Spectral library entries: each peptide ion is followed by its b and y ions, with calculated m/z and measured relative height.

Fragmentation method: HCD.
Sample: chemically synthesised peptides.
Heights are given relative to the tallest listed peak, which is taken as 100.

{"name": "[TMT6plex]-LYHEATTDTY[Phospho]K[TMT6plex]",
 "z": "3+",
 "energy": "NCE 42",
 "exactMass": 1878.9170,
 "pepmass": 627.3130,
 "msms": [[322.192, 71, "b3^2"], [343.254, 37, "b1"], [360.680, 6, "y3^2"], [376.276, 44, "y1"], [386.713, 67, "b4^2"], [422.232, 21, "b5^2"], [506.318, 100, "b2"], [619.305, 25, "y2"], [643.377, 38, "b3"], [720.353, 26, "y3"], [772.419, 12, "b4"], [835.380, 13, "y4"], [843.456, 5, "b5"], [936.428, 8, "y5"], [1037.475, 4, "y6"], [1108.512, 2, "y7"]]}

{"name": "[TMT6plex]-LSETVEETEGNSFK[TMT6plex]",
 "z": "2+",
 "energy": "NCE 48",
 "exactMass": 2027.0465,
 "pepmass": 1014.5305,
 "msms": [[343.254, 100, "b1"], [376.276, 48, "y1"], [430.286, 67, "b2"], [523.344, 18, "y2"], [559.329, 89, "b3"], [610.376, 12, "y3"], [660.377, 60, "b4"], [724.419, 3, "y4"], [759.445, 20, "b5"], [781.441, 9, "y5"], [888.488, 20, "b6"], [910.483, 2, "y6"], [1011.531, 3, "y7"], [1017.530, 10, "b7"]]}

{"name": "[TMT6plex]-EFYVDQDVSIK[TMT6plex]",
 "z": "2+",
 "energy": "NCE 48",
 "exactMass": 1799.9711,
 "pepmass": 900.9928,
 "msms": [[359.213, 100, "b1"], [376.276, 33, "y1"], [489.360, 8, "y2"], [506.281, 53, "b2"], [576.392, 11, "y3"], [669.345, 28, "b3"], [675.460, 5, "y4"], [768.413, 6, "b4"], [790.487, 1, "y5"], [883.440, 13, "b5"], [918.546, 1, "y6"], [1011.498, 1, "b6"], [1126.525, 7, "b7"]]}

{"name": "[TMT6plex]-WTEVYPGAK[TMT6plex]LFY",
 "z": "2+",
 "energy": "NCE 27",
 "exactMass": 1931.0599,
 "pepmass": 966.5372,
 "msms": [[416.250, 22, "b1"], [517.297, 11, "b2"], [646.340, 27, "b3"], [745.408, 49, "b4"], [745.924, 34, "b9^2"], [799.492, 9, "y4"], [802.466, 63, "b10^2"], [870.529, 4, "y5"], [876.000, 79, "b11^2"], [908.472, 77, "b5"], [927.550, 4, "y6"], [1024.603, 100, "y7"], [1133.583, 6, "b8"], [1187.666, 47, "y8"], [1286.735, 19, "y9"], [1415.777, 11, "y10"], [1516.825, 34, "y11"]]}

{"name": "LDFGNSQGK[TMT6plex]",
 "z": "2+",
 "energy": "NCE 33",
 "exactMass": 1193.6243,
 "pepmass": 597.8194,
 "msms": [[229.118, 18, "b2"], [376.276, 27, "y1"], [433.297, 100, "y2"], [483.764, 4, "y7^2"], [547.251, 3, "b5"], [561.356, 45, "y3"], [648.388, 60, "y4"], [762.431, 19, "y5"], [819.452, 33, "y6"], [966.521, 3, "y7"], [1081.548, 2, "y8"]]}

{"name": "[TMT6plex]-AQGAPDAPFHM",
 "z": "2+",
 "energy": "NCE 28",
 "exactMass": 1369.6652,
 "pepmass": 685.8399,
 "msms": [[287.117, 90, "y2"], [301.207, 8, "b1"], [429.266, 8, "b2"], [434.186, 6, "y3"], [486.287, 5, "b3"], [531.238, 43, "y4"], [557.324, 40, "b4"], [602.276, 59, "y5"], [611.314, 87, "b10^2"], [654.377, 3, "b5"], [769.404, 100, "b6"], [814.355, 12, "y7"], [840.441, 75, "b7"], [937.494, 4, "b8"], [942.414, 5, "y9"], [1084.562, 81, "b9"]]}

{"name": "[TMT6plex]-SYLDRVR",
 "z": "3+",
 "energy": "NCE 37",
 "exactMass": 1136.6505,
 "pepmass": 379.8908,
 "msms": [[175.119, 77, "y1"], [215.648, 76, "y3^2"], [273.161, 5, "y4^2"], [274.187, 39, "y2"], [317.202, 100, "b1"], [329.703, 10, "y5^2"], [411.235, 20, "y6^2"], [430.288, 8, "y3"], [432.742, 15, "b5^2"], [480.266, 94, "b2"], [545.315, 3, "y4"], [593.350, 9, "b3"], [658.399, 2, "y5"], [708.377, 16, "b4"]]}

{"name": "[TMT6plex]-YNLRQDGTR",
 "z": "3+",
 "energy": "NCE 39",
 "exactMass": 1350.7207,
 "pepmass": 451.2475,
 "msms": [[175.119, 54, "y1"], [276.167, 3, "y2"], [288.640, 1, "y5^2"], [333.188, 90, "y3"], [366.691, 4, "y6^2"], [388.734, 25, "b4^2"], [423.233, 6, "y7^2"], [448.215, 16, "y4"], [452.764, 6, "b5^2"], [480.254, 3, "y8^2"], [507.276, 76, "b2"], [510.277, 100, "b6^2"], [538.788, 26, "b7^2"], [576.274, 33, "y5"], [589.312, 19, "b8^2"], [620.361, 17, "b3"]]}

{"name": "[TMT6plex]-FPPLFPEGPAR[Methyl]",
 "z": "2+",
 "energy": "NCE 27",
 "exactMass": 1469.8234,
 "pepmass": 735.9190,
 "msms": [[189.135, 8, "y1"], [377.239, 100, "b1"], [414.246, 19, "y4"], [474.291, 5, "b2"], [499.277, 3, "y9^2"], [547.803, 88, "y10^2"], [640.341, 11, "y6"], [684.428, 4, "b4"], [787.410, 4, "y7"], [831.497, 11, "b5"], [900.494, 1, "y8"], [997.547, 7, "y9"], [1057.592, 10, "b7"], [1094.599, 70, "y10"], [1114.613, 2, "b8"], [1282.703, 3, "b10"]]}

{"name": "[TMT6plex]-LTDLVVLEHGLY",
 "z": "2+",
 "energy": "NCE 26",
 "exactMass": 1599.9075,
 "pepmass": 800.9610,
 "msms": [[182.081, 2, "y1"], [343.254, 4, "b1"], [352.187, 1, "y3"], [444.302, 2, "b2"], [489.246, 28, "y4"], [559.329, 12, "b3"], [618.288, 9, "y5"], [625.371, 44, "b9^2"], [653.882, 92, "b10^2"], [672.413, 7, "b4"], [710.424, 100, "b11^2"], [731.372, 8, "y6"], [771.481, 20, "b5"], [830.441, 4, "y7"], [870.550, 31, "b6"], [983.634, 22, "b7"], [1042.593, 5, "y9"], [1112.676, 56, "b8"], [1249.735, 2, "b9"], [1258.668, 3, "y11"]]}

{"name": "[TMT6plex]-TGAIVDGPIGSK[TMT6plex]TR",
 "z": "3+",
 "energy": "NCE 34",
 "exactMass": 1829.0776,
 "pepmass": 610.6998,
 "msms": [[175.119, 3, "y1"], [331.218, 3, "b1"], [388.239, 1, "b2"], [389.243, 2, "y5^2"], [459.276, 5, "b3"], [494.311, 3, "y7^2"], [522.822, 100, "y8^2"], [572.361, 7, "b4"], [580.335, 2, "y9^2"], [629.869, 1, "y10^2"], [671.429, 2, "b5"], [750.441, 2, "y13^2"], [777.478, 2, "y5"], [786.456, 19, "b6"], [828.490, 1, "b13^2"], [843.477, 3, "b7"], [1044.636, 1, "y8"]]}

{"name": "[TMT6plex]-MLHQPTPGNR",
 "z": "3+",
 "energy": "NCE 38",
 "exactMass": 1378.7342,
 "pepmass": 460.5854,
 "msms": [[175.119, 18, "y1"], [222.122, 10, "y4^2"], [289.162, 2, "y2"], [306.180, 18, "b3^2"], [321.172, 1, "y6^2"], [346.183, 7, "y3"], [361.211, 45, "b1"], [370.210, 21, "b4^2"], [443.236, 64, "y4"], [474.295, 100, "b2"], [544.284, 12, "y5"], [603.319, 2, "b9^2"], [611.354, 47, "b3"], [641.337, 66, "y6"], [739.412, 5, "b4"], [769.395, 2, "y7"]]}

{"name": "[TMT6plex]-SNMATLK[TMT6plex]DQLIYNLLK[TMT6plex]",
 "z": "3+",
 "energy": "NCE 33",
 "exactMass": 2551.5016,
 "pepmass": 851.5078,
 "msms": [[376.276, 67, "y1"], [431.245, 8, "b2"], [489.360, 35, "y2"], [562.286, 10, "b3"], [602.444, 15, "y3"], [602.860, 22, "b7^2"], [633.323, 8, "b4"], [660.373, 100, "b8^2"], [716.487, 18, "y4"], [724.403, 55, "b9^2"], [734.370, 8, "b5"], [780.945, 80, "b10^2"], [837.487, 90, "b11^2"], [853.534, 12, "y10^2"], [879.550, 50, "y5"], [919.018, 30, "b12^2"], [960.600, 10, "y12^2"], [976.040, 30, "b13^2"], [992.634, 22, "y6"], [1032.582, 22, "b14^2"], [1233.777, 18, "y8"]]}

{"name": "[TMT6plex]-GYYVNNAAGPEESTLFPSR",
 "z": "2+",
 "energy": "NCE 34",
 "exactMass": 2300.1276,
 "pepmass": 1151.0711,
 "msms": [[175.119, 24, "y1"], [262.151, 3, "y2"], [287.192, 30, "b1"], [359.204, 73, "y3"], [450.255, 69, "b2"], [506.272, 33, "y4"], [613.318, 100, "b3"], [619.356, 13, "y5"], [712.387, 63, "b4"], [720.404, 10, "y6"], [807.436, 39, "y7"], [826.430, 38, "b5"], [936.479, 24, "y8"], [940.473, 46, "b6"], [1011.510, 51, "b7"], [1065.521, 6, "y9"], [1082.547, 52, "b8"], [1139.568, 32, "b9"], [1162.574, 22, "y10"], [1219.595, 42, "y11"], [1290.632, 31, "y12"], [1361.670, 19, "y13"], [1365.664, 7, "b11"], [1475.713, 14, "y14"], [1494.706, 7, "b12"], [1589.755, 22, "y15"], [1682.786, 1, "b14"], [1688.824, 9, "y16"], [1795.870, 2, "b15"], [1851.887, 3, "y17"]]}